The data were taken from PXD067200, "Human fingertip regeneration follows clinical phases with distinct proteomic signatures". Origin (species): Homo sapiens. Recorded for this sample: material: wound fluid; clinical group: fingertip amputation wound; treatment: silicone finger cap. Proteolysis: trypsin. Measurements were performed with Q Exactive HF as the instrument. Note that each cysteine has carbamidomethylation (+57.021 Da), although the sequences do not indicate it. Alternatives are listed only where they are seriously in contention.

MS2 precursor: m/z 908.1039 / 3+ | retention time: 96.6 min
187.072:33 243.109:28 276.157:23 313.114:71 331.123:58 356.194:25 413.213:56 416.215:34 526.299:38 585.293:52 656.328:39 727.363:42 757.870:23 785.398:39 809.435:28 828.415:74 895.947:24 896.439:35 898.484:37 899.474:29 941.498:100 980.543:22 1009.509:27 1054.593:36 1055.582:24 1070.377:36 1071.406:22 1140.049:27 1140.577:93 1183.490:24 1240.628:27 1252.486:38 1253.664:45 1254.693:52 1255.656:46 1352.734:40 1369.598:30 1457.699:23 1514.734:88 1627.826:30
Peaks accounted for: y4 = 585.293 | y5 = 656.328 | y6 = 727.363 | y7 = 828.415 | y8 = 941.498 | y9 = 1054.593 | y13 = 1514.734 | y13^2 = 757.870 | y14 = 1627.826 | y15^2 = 895.947 | y18^2 = 1009.509 | y20^2 = 1140.049 | b2 = 187.072 | b4 = 331.123 | b4-H2O = 313.114
Rank 1: DASGITCGGIYIGGCWILTAAHCLR
Posterior probability: 99%
Mods: only the fixed ones | Calculated monoisotopic mass: 2721.2825 Da | Error: +2.7 ppm | Share of listed intensity explained: 45% | Bond coverage: 13 of 24 | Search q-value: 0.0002 | Organism: Homo sapiens | Order not fixed by the main ion series: D1-A2, S3-G4, T6-C7, G8-I10, G13-W16, H22-R25